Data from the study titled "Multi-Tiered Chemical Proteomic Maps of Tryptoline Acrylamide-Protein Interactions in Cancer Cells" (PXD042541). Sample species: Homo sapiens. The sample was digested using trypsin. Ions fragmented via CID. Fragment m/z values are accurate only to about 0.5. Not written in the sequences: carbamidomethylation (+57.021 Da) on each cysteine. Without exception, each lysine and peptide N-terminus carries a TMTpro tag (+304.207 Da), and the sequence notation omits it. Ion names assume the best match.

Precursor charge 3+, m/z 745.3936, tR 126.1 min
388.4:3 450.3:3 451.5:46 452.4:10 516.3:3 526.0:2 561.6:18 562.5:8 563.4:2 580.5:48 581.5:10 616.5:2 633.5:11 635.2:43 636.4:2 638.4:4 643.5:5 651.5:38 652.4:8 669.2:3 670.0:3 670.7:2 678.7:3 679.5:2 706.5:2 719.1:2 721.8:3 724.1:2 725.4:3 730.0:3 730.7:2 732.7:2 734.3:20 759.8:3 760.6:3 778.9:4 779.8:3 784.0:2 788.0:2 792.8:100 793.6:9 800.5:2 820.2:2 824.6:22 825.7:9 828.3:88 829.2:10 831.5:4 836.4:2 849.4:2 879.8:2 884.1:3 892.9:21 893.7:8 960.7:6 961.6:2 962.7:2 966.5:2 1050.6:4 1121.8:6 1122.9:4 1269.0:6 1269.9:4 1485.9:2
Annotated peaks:
451.5,y1
452.4,y1 isotope
561.6,b7²⁺
580.5,y2
581.5,y2 isotope
633.5,y3-H2O
635.2,b8²⁺
638.4,b3
651.5,y3
652.4,y3 isotope
678.7,b9²⁺
732.7,y4-H2O
734.3,b10-H2O²⁺
792.8,b11²⁺
824.6,b4
825.7,b4 isotope
828.3,b12²⁺
1050.6,b6
1121.8,b7
1122.9,b7 isotope
Match: EGFWPEAFSEVAEK (prob. 0.99)
Mods: only the fixed ones
Theoretical neutral mass: 2233.1552 Da
Precursor error: +1.7 ppm
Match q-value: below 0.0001
Source protein: Probable RNA-binding protein EIF1AD (EIF1AD, Q8N9N8)
Location: 99-112
Protein's organism: Homo sapiens
Residues whose order the peaks leave open: E1-F3, P5-E6, E10-V11